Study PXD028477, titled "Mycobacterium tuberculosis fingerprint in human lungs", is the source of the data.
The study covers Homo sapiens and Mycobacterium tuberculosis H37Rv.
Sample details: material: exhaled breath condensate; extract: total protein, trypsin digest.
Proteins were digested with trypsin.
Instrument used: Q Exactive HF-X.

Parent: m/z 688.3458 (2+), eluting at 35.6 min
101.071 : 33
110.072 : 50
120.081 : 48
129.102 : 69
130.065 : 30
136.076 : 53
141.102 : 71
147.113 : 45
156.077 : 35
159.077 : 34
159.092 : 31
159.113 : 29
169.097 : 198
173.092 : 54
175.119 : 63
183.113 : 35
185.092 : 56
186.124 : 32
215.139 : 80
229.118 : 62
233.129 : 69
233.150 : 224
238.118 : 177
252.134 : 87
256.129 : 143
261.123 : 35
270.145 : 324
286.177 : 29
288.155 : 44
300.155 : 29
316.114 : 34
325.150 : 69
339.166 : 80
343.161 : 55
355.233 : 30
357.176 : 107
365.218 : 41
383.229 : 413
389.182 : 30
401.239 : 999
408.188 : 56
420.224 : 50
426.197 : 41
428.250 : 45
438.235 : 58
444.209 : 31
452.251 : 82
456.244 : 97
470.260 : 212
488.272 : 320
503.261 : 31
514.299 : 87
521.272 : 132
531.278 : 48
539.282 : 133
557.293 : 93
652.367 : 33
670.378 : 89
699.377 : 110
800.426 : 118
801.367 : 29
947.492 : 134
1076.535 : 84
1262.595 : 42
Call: LN[Deamidated]AEFTGQPIER [90%]
Mods: deamidation on N2 | Chemical formula: C60H94N16O21 | Monoisotopic mass: 1374.6779 Da | Precursor error: -0.7 ppm | Bonds covered: 8 of 11 | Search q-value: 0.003 | Species: Mycobacterium tuberculosis | Measured neutral mass: 1374.677 Da | Order taken from the database: G7-Q8, P9-E11
Fragment assignments:
101.071 : 33 [Imm-Q]
110.072 : 50 [none]
120.081 : 48 [Imm-F]
129.102 : 69 [none]
130.065 : 30 [none]
136.076 : 53 [none]
141.102 : 71 [none]
147.113 : 45 [none]
156.077 : 35 [none]
159.077 : 34 [none]
159.092 : 31 [none]
159.113 : 29 [none]
169.097 : 198 [none]
173.092 : 54 [none]
175.119 : 63 [y1]
183.113 : 35 [none]
185.092 : 56 [none]
186.124 : 32 [none]
215.139 : 80 [none]
229.118 : 62 [b2]
233.129 : 69 [none]
233.150 : 224 [none]
238.118 : 177 [none]
252.134 : 87 [none]
256.129 : 143 [none]
261.123 : 35 [none]
270.145 : 324 [none]
286.177 : 29 [none]
288.155 : 44 [none]
300.155 : 29 [b3]
316.114 : 34 [none]
325.150 : 69 [none]
339.166 : 80 [none]
343.161 : 55 [none]
355.233 : 30 [none]
357.176 : 107 [none]
365.218 : 41 [none]
383.229 : 413 [none]
389.182 : 30 [none]
401.239 : 999 [none]
408.188 : 56 [none]
420.224 : 50 [none]
426.197 : 41 [none]
428.250 : 45 [none]
438.235 : 58 [none]
444.209 : 31 [none]
452.251 : 82 [none]
456.244 : 97 [none]
470.260 : 212 [none]
488.272 : 320 [none]
503.261 : 31 [none]
514.299 : 87 [y4]
521.272 : 132 [none]
531.278 : 48 [none]
539.282 : 133 [none]
557.293 : 93 [none]
652.367 : 33 [none]
670.378 : 89 [none]
699.377 : 110 [y6]
800.426 : 118 [y7]
801.367 : 29 [none]
947.492 : 134 [y8]
1076.535 : 84 [y9]
1262.595 : 42 [y11]